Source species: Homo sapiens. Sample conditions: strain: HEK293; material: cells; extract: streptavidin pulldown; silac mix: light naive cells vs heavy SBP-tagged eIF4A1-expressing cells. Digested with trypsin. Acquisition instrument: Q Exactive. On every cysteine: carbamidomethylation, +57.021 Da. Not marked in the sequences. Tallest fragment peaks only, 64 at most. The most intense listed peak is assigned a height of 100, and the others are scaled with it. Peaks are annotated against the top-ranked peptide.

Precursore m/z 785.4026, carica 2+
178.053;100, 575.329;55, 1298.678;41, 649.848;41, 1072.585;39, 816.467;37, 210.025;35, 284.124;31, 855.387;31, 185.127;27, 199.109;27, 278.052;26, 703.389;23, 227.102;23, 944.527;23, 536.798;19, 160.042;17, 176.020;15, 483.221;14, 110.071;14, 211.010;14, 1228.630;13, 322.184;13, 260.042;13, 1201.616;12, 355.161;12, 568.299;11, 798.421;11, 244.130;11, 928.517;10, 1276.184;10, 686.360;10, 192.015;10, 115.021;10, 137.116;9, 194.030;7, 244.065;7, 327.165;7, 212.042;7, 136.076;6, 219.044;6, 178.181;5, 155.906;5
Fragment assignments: 185.127: y1 +R[Label:13C(6)15N(4)] | 322.184: y2 +H | 575.329: y5 +GPV | 703.389: y6 +Q | 816.467: y7 +L | 944.527: y8 +Q | 1072.585: y10 +GA | 536.798: y10++ | 1201.616: y11 +E | 1298.678: y12 +P | 649.848: y12++ | 686.360: y6-NH3 | 244.130: a3 | 199.109: internal PE-CO | 227.102: internal PE | 284.124: internal PEG | 355.161: internal PEGA | 483.221: internal PEGAQ | 110.071: Imm-H
Proposed peptides:
1. DGVPEGAQLQGPVHR[Label:13C(6)15N(4)]: secure
Matched intensity: 55%
Protein match: Y-box-binding protein 3 (YBX3, P16989)
Residues: 269-283
Observed mass: 1568.791 Da
Order not shown by the fragments: D1-V3, G6-A7, G11-V13